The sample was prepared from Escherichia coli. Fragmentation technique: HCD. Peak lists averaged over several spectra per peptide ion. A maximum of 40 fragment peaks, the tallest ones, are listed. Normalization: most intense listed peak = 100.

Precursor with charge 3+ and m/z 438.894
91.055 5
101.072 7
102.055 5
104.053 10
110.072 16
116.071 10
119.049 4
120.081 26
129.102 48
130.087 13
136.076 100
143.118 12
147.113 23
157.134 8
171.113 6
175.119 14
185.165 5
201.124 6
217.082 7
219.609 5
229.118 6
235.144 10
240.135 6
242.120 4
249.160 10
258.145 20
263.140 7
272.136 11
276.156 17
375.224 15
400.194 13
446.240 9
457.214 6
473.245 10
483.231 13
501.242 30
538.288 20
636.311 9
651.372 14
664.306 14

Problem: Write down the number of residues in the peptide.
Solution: Peptide length = 10 residues.

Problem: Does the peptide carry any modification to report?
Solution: No, nothing to report.

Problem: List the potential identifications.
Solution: RDQTYLYVEK [0.99]

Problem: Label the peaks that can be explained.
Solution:
147.113 → y1 +K
276.156 → y2 +E
375.224 → y3 +V
538.288 → y4 +Y
651.372 → y5 +L
272.136 → b2 +RD
400.194 → b3 +Q
501.242 → b4 +T
664.306 → b5 +Y
129.102 → y1-H2O
130.087 → y1-NH3
258.145 → y2-H2O
483.231 → b4-H2O
242.120 → b4-H2O^2+
473.245 → a4
636.311 → a5
201.124 → VE-CO internal
229.118 → VE internal
235.144 → YV-CO internal
263.140 → YV internal
101.072 → imm(Q)
102.055 → imm(E)
136.076 → imm(Y)

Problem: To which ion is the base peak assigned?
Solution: What appears at m/z 136.076 is imm(Y), namely the immonium ion of tyrosine.

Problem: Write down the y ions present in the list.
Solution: y1, y2, y3, y4 and y5.